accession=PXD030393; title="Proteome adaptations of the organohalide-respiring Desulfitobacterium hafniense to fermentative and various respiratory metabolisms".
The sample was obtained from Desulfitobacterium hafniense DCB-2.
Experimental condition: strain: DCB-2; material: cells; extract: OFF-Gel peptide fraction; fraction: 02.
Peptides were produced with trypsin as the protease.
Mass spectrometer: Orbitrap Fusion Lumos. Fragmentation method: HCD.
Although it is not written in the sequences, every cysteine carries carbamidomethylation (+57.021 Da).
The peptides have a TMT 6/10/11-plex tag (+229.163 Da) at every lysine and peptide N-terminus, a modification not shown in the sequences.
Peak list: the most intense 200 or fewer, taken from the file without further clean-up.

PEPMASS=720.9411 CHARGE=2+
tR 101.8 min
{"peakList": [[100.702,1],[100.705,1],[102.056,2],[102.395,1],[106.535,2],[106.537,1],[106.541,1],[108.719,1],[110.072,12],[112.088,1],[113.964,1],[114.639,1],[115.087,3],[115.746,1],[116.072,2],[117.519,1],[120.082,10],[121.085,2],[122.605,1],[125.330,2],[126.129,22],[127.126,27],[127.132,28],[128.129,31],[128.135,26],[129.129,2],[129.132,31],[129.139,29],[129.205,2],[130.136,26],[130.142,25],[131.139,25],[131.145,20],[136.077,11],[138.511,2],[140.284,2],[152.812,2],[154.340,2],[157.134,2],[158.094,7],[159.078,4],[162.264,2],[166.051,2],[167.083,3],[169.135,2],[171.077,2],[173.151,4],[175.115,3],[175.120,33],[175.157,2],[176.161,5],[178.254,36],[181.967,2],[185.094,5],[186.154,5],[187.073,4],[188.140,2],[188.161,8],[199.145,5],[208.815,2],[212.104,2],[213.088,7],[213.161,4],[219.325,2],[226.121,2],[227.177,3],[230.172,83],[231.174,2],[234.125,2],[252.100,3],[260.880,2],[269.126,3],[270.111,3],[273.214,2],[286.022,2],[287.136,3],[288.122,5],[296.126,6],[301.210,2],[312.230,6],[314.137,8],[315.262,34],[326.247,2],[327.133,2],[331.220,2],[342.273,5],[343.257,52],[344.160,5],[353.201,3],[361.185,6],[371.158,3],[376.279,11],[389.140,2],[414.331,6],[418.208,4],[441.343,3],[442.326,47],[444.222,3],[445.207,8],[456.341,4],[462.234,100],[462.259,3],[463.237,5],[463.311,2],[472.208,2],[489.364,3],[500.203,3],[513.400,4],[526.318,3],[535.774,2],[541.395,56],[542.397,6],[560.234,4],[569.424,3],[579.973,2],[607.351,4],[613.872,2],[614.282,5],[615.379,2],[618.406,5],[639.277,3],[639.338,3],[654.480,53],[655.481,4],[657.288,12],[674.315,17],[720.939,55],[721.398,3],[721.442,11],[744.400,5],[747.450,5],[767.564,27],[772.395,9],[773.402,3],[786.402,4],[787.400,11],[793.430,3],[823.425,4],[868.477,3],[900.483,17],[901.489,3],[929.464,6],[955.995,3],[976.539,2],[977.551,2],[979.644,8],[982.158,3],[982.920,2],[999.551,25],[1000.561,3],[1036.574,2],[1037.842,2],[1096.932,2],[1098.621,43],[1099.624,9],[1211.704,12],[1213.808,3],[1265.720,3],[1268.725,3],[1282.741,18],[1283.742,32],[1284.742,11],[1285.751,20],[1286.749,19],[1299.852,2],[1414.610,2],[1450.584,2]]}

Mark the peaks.
175.120 → y1+ +R
361.185 → y3+ +GE
462.234 → y4+ +T
674.315 → y6+ +PD
787.400 → y7+ +L
900.483 → y8+ +L
999.551 → y9+ +V
1098.621 → y10+ +V
343.257 → b1+ +I
442.326 → b2+ +V
541.395 → b3+ +V
654.480 → b4+ +L
767.564 → b5+ +L
979.644 → b7+ +PD
158.094 → y1-NH3+
287.136 → y2-NH3+
344.160 → y3-NH3+
444.222 → y4-H2O+
445.207 → y4-NH3+
560.234 → y5-NH3+
657.288 → y6-NH3+
315.262 → a1+
414.331 → a2+
513.400 → a3+
720.939 → precursor++
159.078 → TG internal
185.094 → PD-CO internal
187.073 → GE internal
199.145 → VV internal
213.088 → PD internal
213.161 → VL internal
227.177 → LL internal
270.111 → TGE-H2O internal
288.122 → TGE internal
296.126 → PDT-H2O internal
312.230 → VVL internal
314.137 → PDT internal
326.247 → VLL internal
371.158 → PDTG internal
500.203 → PDTGE internal
102.056 → immonium E
112.088 → immonium R-NH3
230.172 → tag ion
126.129 → reporter
127.126 → reporter
127.132 → reporter
128.129 → reporter
128.135 → reporter
129.129 → reporter
129.132 → reporter
129.139 → reporter
130.136 → reporter
130.142 → reporter
131.139 → reporter
131.145 → reporter
231.174 → tag ion isotope
463.237 → y4+ isotope
542.397 → b3+ isotope
655.481 → b4+ isotope
721.442 → precursor++ isotope
901.489 → y8+ isotope
1000.561 → y9+ isotope
1099.624 → y10+ isotope

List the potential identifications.
IVVLLPDTGER
Confidence: confident, 99%